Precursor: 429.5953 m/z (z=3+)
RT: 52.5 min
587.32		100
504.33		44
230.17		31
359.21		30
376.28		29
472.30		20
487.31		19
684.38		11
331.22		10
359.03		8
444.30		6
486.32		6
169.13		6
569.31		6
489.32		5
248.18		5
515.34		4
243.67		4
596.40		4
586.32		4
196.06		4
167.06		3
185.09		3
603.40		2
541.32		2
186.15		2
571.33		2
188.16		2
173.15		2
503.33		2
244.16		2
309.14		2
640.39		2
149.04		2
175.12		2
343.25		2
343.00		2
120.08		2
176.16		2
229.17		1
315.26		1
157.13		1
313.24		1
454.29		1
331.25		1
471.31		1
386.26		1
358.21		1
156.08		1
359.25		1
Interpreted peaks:
y1 +K(+229.16)	376.28
y2 +Q	504.33
y3 +V	603.40
b1 +(+229.16)-E	359.21
b2 +L	472.30
b3 +D	587.32
b4 +P	684.38
y1-NH3	359.25
y2-H2O	486.32
y2-NH3	487.31
y2-NH3++	244.16
b2-H2O	454.29
b3-H2O	569.31
a1	331.22
a2	444.30
tag ion	230.17
Rank 1: (+229.16)-ELDPVQK(+229.16)
P(correct): 0.99
PTMs: a TMT 6/10/11-plex tag on the N-terminus and a TMT 6/10/11-plex tag on K7
Bond coverage: 6 of 6
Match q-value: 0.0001
Measured neutral mass: 1285.764 Da

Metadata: The analysed material came from Mus musculus. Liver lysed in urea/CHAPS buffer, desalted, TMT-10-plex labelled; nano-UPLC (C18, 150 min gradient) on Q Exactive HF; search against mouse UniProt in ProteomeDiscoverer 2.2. Recorded for this sample: material: liver. The sample was digested using trypsin. What were the spectra measured on? Q Exactive HF.